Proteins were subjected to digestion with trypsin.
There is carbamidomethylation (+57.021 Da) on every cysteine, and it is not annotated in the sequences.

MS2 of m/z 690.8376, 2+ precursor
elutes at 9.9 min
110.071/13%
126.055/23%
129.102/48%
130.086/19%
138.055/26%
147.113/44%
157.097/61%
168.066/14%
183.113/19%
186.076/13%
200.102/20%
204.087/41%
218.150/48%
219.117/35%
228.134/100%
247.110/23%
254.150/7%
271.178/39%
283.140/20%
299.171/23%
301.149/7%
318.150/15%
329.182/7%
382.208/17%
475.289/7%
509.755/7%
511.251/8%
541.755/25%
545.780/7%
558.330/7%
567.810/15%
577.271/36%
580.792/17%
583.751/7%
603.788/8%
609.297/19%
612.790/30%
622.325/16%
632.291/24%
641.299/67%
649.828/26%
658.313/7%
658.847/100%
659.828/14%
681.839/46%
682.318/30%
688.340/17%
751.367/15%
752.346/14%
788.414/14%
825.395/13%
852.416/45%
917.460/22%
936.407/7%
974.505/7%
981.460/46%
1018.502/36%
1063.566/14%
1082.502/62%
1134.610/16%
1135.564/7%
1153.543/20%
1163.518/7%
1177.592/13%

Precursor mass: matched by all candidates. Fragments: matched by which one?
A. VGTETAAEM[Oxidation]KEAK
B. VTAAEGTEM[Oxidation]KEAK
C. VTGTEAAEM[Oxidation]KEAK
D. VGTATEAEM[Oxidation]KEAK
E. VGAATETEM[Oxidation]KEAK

Answer: E (VGAATETEM[Oxidation]KEAK).

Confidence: 99%
Peak assignments: y1 at 147.113, y2 at 218.150, y4 at 475.289, y5 at 622.325, y6 at 751.367, y7 at 852.416, y8 at 981.460, y9 at 1082.502, y9++ at 541.755, y10 at 1153.543, y10++ at 577.271, y11++ at 612.790, y12++ at 641.299, b2 at 157.097, b3 at 228.134, b4 at 299.171, b11 at 1163.518, y1-NH3 at 130.086, y3-H2O at 329.182, y7-CH4SO at 788.414, y8-CH4SO at 917.460, y9-CH4SO at 1018.502, y9-CH4SO++ at 509.755, y11-CH4SO++ at 580.792, y11-H2O++ at 603.788, y12-H2O++ at 632.291, b5-H2O at 382.208, b6-H2O at 511.251, a2 at 129.102, a4 at 271.178, precursor-H2O++ at 681.839, precursor-NH3++ at 682.318, internal GAA at 200.102, internal GAAT at 301.149